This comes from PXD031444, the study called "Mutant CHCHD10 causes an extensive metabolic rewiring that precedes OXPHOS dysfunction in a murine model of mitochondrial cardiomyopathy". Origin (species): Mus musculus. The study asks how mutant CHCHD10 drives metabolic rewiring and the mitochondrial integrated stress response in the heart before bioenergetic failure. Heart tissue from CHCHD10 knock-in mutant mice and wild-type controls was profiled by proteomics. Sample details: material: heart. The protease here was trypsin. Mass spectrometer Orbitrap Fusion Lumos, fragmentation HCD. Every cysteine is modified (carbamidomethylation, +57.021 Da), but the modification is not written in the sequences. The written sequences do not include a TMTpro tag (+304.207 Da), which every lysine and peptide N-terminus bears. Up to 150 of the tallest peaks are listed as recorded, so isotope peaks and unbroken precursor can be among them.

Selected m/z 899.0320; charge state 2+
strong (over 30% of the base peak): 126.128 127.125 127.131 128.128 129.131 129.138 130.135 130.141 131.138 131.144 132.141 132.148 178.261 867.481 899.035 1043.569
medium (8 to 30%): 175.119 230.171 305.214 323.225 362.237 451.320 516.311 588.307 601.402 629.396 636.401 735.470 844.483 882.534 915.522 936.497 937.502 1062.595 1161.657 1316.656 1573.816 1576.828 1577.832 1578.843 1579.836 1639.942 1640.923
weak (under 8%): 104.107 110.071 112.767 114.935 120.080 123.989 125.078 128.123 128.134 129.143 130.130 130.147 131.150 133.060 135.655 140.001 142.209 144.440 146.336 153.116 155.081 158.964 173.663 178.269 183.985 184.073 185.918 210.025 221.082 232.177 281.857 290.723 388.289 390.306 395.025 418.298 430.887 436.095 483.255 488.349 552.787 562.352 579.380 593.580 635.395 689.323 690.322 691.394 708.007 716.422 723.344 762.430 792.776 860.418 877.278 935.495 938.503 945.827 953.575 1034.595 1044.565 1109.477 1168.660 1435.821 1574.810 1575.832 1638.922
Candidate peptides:
1. GPGLSQAFVGQK (prob. 99%)
Mods: only the fixed ones | Molecular formula: C69[13C]14H135N17[15N]4O22 | Precursor mass error: +2.9 ppm | Bond coverage: 10 of 11 | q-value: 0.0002 | Observed mass: 1796.049 Da | Residues whose order the peaks leave open: P2-G3
What each peak is:
| m/z | ion |
|---|---|
| 451.320 | y1 |
| 579.380 | y2 |
| 636.401 | y3 |
| 735.470 | y4 |
| 882.534 | y5 |
| 953.575 | y6 |
| 1168.660 | y8 |
| 1435.821 | y11 |
| 362.237 | b1 |
| 516.311 | b3 |
| 629.396 | b4 |
| 716.422 | b5 |
| 844.483 | b6 |
| 915.522 | b7 |
| 1062.595 | b8 |
| 1161.657 | b9 |
| 562.352 | y2-17 |
| 601.402 | a4 |
| 1034.595 | a8 |
| 899.035 | parent^2 |
| 483.255 | int(PGLSQ) |
| 120.080 | immonium F |
| 305.214 | cleaved tag |
| 126.128 | reporter |
| 127.125 | reporter |
| 127.131 | reporter |
| 128.123 | reporter |
| 128.128 | reporter |
| 128.134 | reporter |
| 129.131 | reporter |
| 129.138 | reporter |
| 129.143 | reporter |
| 130.130 | reporter |
| 130.135 | reporter |
| 130.141 | reporter |
| 130.147 | reporter |
| 131.138 | reporter |
| 131.144 | reporter |
| 131.150 | reporter |
| 132.141 | reporter |
| 132.148 | reporter |